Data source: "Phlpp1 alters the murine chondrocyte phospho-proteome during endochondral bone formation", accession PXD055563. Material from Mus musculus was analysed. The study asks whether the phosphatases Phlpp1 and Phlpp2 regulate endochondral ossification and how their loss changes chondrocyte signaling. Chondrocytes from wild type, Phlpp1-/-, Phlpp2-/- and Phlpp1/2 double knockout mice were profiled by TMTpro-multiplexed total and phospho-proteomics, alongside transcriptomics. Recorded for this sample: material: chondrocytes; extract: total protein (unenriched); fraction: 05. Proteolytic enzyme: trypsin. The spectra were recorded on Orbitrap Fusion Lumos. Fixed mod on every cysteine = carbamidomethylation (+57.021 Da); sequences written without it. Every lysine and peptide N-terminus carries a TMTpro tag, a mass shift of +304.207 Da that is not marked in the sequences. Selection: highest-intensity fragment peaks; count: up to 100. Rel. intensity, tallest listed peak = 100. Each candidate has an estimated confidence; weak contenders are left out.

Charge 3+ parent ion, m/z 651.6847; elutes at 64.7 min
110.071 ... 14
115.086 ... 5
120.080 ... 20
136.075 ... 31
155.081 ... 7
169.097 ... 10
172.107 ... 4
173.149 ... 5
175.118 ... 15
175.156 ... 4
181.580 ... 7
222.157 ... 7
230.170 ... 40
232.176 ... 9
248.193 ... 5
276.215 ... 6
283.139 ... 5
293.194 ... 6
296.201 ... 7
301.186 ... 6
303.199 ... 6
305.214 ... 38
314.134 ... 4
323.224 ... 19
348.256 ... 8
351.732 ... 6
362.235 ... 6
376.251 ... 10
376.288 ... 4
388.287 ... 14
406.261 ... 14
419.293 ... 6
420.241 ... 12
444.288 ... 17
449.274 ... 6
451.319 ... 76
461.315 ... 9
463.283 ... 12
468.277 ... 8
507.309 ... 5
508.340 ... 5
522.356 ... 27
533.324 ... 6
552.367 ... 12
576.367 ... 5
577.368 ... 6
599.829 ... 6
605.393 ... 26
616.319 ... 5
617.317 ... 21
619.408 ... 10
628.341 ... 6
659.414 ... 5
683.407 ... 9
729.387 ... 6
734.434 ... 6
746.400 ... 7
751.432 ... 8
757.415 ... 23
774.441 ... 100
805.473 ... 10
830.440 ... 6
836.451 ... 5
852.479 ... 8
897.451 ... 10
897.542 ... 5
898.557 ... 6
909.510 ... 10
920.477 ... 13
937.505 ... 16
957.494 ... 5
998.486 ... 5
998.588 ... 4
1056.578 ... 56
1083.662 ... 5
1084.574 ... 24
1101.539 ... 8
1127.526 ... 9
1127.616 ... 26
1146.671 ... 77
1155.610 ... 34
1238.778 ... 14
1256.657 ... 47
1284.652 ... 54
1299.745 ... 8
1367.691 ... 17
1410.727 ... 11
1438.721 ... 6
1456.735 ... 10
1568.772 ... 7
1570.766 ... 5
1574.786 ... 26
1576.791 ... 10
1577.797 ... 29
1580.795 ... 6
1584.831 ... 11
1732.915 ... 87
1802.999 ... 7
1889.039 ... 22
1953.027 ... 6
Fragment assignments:
- b4, 774.441
- y1, 451.319
- a6, 1056.578
- b8, 1284.652
- a8, 1256.657
- tag ion, 305.214
- b7, 1155.610
- Imm-Y, 136.075
- y2, 522.356
- a7, 1127.616
- y3-CH4SO, 605.393
- b6, 1084.574
- b4-NH3, 757.415
- Imm-F, 120.080
- b9-CH4SO, 1367.691
- b5, 937.505
- b5-NH3, 920.477
- y5-CH4SO, 805.473
- a5, 909.510
- b1, 461.315
- parent, 1953.027
- y4-CH4SO, 734.434
- b10-CH4SO, 1438.721
- b3, 659.414
- internal-PTD, 314.134
Match: RPTDYFAEM[Oxidation]AK
Confidence: 99%
Chemical formula: C75[13C]14H139N17[15N]4O25S | Precursor error: -0.0 ppm | Share of listed intensity explained: 45% | Protein match: Probable rRNA-processing protein EBP2 (Ebna1bp2, Q9D903) | Location: 132-142 | Organism: Mus musculus | Observed mass: 1952.032 Da